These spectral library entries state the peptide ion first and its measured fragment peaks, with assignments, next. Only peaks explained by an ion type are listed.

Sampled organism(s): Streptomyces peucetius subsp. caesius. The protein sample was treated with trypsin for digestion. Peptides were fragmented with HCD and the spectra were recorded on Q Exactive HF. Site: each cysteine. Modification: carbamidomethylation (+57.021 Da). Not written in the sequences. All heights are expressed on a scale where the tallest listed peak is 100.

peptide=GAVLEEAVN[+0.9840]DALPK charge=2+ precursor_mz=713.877
102.055(5)(imm. E) 129.102(26)(y1-H2O) 130.087(7)(y1-NH3) 143.118(8)(AV-CO internal)
147.113(16)(y1) 171.113(7)(AV internal) 185.165(11)(VL-CO internal) 201.086(5)(EA internal)
213.160(10)(VL internal) 215.139(14)(LE-CO internal) 226.155(14)(y2-H2O) 228.134(71)(b3)
243.134(24)(LE internal) 244.166(100)(y2) 300.158(6)(EAV internal) 302.099(18)(N[+0.9840]DA internal)
312.119(5)(EEA-H2O internal) 330.129(9)(EEA internal) 341.219(8)(b4) 357.248(10)(y3)
372.178(9)(LEE internal) 401.167(7)(AVN[+0.9840]D internal) 415.183(6)(EAVN[+0.9840] internal) 428.288(23)(y4)
543.315(21)(y5) 658.341(40)(y6) 757.408(18)(y7) 828.446(25)(y8)
939.482(6)(y9-H2O) 957.491(21)(y9) 1086.528(25)(y10) 1199.607(9)(y11)
How sure: 99%

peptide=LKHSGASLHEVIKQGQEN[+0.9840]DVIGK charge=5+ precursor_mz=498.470
186.124(39)(y2-H2O) 187.108(25)(y2-NH3) 204.134(100)(y2) 225.159(8)(b2-NH3)
242.186(18)(b2) 314.144(7)(QGQ internal) 317.219(39)(y3) 354.189(9)(b10 3+)
416.291(18)(y4) 466.259(14)(b9 2+) 530.781(19)(b10 2+) 531.310(17)(y5)
580.313(12)(b11 2+) 636.855(7)(b12 2+) 646.339(12)(y6) 775.383(9)(y7)
How sure: 98%